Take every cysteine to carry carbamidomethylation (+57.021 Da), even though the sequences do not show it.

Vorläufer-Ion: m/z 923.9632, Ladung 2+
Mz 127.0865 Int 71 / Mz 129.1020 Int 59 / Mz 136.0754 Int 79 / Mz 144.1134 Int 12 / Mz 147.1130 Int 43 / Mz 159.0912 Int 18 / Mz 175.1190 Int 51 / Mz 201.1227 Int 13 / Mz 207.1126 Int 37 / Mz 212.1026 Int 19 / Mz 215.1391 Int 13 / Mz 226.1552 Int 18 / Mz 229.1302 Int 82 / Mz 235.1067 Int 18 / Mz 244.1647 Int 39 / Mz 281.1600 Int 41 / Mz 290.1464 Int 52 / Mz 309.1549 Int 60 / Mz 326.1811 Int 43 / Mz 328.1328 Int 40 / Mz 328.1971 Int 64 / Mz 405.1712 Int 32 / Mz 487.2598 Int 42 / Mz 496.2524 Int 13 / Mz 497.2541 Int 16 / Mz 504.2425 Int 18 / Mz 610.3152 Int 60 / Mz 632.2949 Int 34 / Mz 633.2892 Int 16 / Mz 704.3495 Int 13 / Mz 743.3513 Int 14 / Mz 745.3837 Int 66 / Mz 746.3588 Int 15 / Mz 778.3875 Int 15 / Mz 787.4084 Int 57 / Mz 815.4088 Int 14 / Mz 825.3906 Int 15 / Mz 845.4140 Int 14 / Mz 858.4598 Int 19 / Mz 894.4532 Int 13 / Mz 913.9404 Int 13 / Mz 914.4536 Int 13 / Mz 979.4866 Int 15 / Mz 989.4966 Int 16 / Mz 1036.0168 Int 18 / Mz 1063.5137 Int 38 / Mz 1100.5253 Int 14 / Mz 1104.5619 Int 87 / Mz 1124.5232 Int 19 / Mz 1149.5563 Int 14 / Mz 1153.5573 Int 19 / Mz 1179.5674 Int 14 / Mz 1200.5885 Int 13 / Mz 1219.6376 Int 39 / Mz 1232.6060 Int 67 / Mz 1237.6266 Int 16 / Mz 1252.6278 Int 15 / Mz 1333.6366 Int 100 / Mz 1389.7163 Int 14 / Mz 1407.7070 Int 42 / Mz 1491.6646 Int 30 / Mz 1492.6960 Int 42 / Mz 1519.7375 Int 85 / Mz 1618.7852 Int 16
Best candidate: (carb)-GKVWTQDMILQVDDR
Posterior probability: 0.99
PTMs: carbamylation on the N-terminus
Calculated monoisotopic mass: 1845.9043 Da
From protein: Epidermal growth factor receptor kinase substrate 8 (EPS8, Q12929)
Residues: 98-112
Neutral mass: 1845.912 Da
Residues the ladder does not order: G1-K2, Q6-D7
Annotated peaks: 159.0912 (imm(W)), 175.1190 (y1), 212.1026 (b2-17), 229.1302 (b2), 290.1464 (y2), 328.1971 (b3), 405.1712 (y3), 497.2541 (b4-17), 504.2425 (y4), 632.2949 (y5), 745.3837 (y6), 858.4598 (y7), 989.4966 (y8), 1232.6060 (y10), 1333.6366 (y11), 1519.7375 (y12), 1618.7852 (y13)

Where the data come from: The origin of the sample is Homo sapiens. Sample details: strain: LoVo. Proteolysis: trypsin. Spectra were acquired by HCD fragmentation.